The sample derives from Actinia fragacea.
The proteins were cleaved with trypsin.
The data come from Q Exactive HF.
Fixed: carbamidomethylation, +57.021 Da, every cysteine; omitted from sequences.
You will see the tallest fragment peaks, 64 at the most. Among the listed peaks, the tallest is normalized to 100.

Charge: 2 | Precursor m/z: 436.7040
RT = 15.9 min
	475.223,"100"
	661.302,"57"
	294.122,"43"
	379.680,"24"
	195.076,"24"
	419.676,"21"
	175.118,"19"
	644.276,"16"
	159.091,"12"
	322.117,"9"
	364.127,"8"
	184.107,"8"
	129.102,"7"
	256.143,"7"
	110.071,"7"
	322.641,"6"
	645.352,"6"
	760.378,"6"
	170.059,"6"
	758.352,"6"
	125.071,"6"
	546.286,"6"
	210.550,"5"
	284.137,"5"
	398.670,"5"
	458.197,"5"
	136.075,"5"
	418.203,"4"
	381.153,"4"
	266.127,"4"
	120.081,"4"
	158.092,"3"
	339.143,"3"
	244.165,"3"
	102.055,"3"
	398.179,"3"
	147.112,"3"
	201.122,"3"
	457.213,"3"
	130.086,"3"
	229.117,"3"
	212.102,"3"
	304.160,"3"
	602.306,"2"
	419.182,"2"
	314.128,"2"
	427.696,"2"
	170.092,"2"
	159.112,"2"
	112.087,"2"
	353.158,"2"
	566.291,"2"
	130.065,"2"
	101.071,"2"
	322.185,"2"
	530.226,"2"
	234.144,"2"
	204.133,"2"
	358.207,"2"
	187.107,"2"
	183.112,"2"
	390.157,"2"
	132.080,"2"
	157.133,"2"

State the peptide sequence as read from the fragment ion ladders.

Since the precursor at m/z 436.7040 has charge 2+, its neutral mass is 871.393 Da.

From a start of water plus a proton (19.018), the y ions read from the C-terminal end:
y1 175.118: +156.100 = R
y2 304.160: +129.042 = E
y3 418.203: +114.043 = N
y4 475.223: +57.020 = G
y5 661.302: +186.079 = W
y6 758.352: +97.050 = P
Subtracting the last y ion from MH+: 114.05 = N

b ladder, read from the N-terminal end, beginning with a proton (1.007):
b2 212.102: +211.095 = a gap, perhaps N + P
b3 398.179: +186.077 = W

Calculated mass 871.394 Da; matched peptide NPWGNER.

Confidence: 99%
Fragment matches:
* 175.118 = y1
* 304.160 = y2
* 418.203 = y3
* 475.223 = y4
* 661.302 = y5
* 758.352 = y6
* 379.680 = y6++
* 212.102 = b2
* 398.179 = b3
* 158.092 = y1-NH3
* 457.213 = y4-H2O
* 458.197 = y4-NH3
* 644.276 = y5-NH3
* 322.641 = y5-NH3++
* 195.076 = b2-NH3
* 381.153 = b3-NH3
* 184.107 = a2
* 427.696 = prec-H2O++
* 256.143 = internal PW-CO
* 284.137 = internal PW
* 102.055 = imm(E)
* 112.087 = imm(R-NH3)
* 159.091 = imm(W)